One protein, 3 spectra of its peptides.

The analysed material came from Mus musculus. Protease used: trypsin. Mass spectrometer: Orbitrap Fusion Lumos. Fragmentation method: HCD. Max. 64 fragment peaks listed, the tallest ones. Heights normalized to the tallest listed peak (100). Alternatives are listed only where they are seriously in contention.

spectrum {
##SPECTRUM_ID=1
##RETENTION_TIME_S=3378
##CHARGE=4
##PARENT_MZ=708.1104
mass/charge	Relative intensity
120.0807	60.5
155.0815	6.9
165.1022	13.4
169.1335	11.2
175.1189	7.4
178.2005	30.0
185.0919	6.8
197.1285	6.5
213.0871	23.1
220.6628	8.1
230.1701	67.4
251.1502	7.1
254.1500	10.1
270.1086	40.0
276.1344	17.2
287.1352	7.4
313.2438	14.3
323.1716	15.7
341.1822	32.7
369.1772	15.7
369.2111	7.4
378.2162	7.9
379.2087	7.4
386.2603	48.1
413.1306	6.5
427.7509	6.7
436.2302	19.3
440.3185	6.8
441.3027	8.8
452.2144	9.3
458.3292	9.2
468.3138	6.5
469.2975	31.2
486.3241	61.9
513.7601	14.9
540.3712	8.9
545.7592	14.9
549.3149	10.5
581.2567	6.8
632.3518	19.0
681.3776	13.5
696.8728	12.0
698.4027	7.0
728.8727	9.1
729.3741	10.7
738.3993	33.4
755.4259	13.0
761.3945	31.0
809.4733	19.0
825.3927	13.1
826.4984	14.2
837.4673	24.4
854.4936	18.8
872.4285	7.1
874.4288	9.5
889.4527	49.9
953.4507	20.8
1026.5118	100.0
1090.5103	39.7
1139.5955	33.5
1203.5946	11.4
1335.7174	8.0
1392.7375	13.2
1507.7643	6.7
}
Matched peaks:
y1 +R	175.1189
y3 +GF	379.2087
y4 +G	436.2302
y5 +I	549.3149
y7 +EM[Oxidation]	825.3927
y8 +Q	953.4507
y9 +H	1090.5103
y9²⁺	545.7592
y10 +I	1203.5946
y13²⁺ +GPV	728.8727
b2 +QK[TMT6plex]	486.3241
b4 +PD	698.4027
b5 +G	755.4259
b5²⁺	378.2162
b6 +V	854.4936
b6²⁺	427.7509
y6-CH4SO	632.3518
y7-CH4SO	761.3945
y8-CH4SO	889.4527
y9-CH4SO	1026.5118
y9-CH4SO²⁺	513.7601
y10-CH4SO	1139.5955
y12-CH4SO	1335.7174
y13-CH4SO	1392.7375
y13-CH4SO²⁺	696.8728
y14-CH4SO	1507.7643
b2-H2O	468.3138
b2-NH3	469.2975
b4-NH3	681.3776
b5-NH3	738.3993
b5-H2O²⁺	369.2111
b6-NH3	837.4673
a2	458.3292
a6	826.4984
GPV internal	254.1500
PDG internal	270.1086
PDGV internal	369.1772
F immonium	120.0807
tag ion	230.1701
y13²⁺ M+1	729.3741
Call: QK[TMT6plex]PDGVFQEDGPVIHQEM[Oxidation]IGGFR - 99%

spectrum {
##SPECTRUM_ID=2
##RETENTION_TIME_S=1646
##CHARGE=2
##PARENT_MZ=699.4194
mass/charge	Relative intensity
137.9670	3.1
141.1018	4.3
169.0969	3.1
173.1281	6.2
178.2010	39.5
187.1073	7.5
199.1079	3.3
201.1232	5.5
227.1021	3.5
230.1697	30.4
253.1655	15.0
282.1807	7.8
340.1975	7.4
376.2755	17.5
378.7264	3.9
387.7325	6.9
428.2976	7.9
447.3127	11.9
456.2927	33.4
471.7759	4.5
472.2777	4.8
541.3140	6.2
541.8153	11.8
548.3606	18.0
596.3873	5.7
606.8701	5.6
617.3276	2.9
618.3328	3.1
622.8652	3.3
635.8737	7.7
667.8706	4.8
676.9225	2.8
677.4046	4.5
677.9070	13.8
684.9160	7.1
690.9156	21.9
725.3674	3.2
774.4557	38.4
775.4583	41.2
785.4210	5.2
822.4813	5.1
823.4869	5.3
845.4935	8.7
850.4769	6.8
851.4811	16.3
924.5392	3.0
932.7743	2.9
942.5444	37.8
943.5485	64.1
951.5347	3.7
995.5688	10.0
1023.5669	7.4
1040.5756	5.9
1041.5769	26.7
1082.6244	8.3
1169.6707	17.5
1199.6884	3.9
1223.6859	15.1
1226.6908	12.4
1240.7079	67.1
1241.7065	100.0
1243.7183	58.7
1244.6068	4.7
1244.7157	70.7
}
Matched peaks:
y1 +K[TMT6plex]	376.2755
y2 +A	447.3127
y3 +T	548.3606
y4 +E	677.4046
y5 +P	774.4557
y5²⁺	387.7325
y6 +A	845.4935
y7 +P	942.5444
y7²⁺	471.7759
b2 +VS	187.1073
b4 +IR	456.2927
b8	850.4769
y5-H2O²⁺	378.7264
y7-H2O	924.5392
y8-NH3²⁺	541.3140
b2-H2O	169.0969
b3-H2O	282.1807
a4	428.2976
a8	822.4813
tag ion	230.1697
y7²⁺ M+1	472.2777
a8 M+1	823.4869
Call: VSIRPAPETAK[TMT6plex] - 99%

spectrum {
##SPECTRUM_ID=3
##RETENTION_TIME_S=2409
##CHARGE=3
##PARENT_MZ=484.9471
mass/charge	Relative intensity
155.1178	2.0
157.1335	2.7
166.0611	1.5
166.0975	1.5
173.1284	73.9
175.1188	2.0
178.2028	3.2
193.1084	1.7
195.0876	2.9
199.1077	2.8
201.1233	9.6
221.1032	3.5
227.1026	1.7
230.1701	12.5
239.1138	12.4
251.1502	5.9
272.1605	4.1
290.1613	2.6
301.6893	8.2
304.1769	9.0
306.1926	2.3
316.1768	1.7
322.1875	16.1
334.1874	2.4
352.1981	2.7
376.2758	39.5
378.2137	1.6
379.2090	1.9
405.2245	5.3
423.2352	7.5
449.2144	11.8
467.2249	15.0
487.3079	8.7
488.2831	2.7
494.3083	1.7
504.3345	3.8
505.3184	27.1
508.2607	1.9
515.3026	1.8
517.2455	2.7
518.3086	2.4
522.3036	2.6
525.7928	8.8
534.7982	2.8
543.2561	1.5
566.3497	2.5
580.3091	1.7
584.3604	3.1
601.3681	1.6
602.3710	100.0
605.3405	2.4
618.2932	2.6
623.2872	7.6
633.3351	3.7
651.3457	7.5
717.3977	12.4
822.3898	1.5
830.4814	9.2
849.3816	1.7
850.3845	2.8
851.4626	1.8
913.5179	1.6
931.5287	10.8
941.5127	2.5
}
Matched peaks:
y1 +K[TMT6plex]	376.2758
y2 +E	505.3184
y3 +P	602.3710
y3²⁺	301.6893
y4 +D	717.3977
y5 +L	830.4814
y6 +T	931.5287
y7²⁺ +H	534.7982
b2 +TV	201.1233
b3 +A	272.1605
b5 +IH	522.3036
b8 +TLD	851.4626
y2-H2O	487.3079
y3-H2O	584.3604
y6-H2O	913.5179
y7-H2O²⁺	525.7928
b6-H2O	605.3405
a2	173.1284
a5	494.3083
PE-CO internal	199.1077
HT-H2O internal	221.1032
PE internal	227.1026
HT internal	239.1138
IH internal	251.1502
AIH internal	322.1875
IHT-H2O internal	334.1874
IHT internal	352.1981
AIHT internal	423.2352
HTLD internal	467.2249
tag ion	230.1701
Call: TVAIHTLDPEK[TMT6plex] - 99%

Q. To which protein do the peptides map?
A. Complement C3 (C3, P01027).